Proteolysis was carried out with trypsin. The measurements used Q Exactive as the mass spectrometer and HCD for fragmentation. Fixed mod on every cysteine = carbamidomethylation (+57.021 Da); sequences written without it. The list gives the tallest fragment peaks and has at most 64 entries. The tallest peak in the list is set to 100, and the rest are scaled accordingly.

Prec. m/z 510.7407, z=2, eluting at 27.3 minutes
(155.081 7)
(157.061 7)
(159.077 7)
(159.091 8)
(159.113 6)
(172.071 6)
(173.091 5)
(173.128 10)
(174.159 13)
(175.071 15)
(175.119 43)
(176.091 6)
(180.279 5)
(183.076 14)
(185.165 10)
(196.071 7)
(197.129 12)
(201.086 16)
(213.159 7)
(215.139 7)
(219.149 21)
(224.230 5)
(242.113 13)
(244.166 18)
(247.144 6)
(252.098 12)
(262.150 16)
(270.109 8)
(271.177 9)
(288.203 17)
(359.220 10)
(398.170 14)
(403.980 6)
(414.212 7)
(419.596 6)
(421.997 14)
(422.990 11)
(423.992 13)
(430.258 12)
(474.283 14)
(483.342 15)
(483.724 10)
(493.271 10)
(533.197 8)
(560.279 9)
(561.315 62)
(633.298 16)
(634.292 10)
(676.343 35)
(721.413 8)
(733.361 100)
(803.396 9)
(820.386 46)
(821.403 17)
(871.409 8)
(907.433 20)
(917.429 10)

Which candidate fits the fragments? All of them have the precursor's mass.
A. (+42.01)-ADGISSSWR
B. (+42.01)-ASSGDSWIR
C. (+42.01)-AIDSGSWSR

B, namely (+42.01)-ASSGDSWIR. Compare the matched b and y ions: 2 for A, 9 for B and 3 for C.

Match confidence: very high, 99%
Explained peaks:
- 157.061: int(SS-H2O)
- 159.091: imm(W)
- 173.091: a2
- 175.071: int(SS)
- 175.119: y1
- 183.076: b2-H2O
- 201.086: b2
- 270.109: b3-H2O
- 271.177: y2-NH3
- 288.203: y2
- 474.283: y3
- 561.315: y4
- 676.343: y5
- 733.361: y6
- 820.386: y7
- 907.433: y8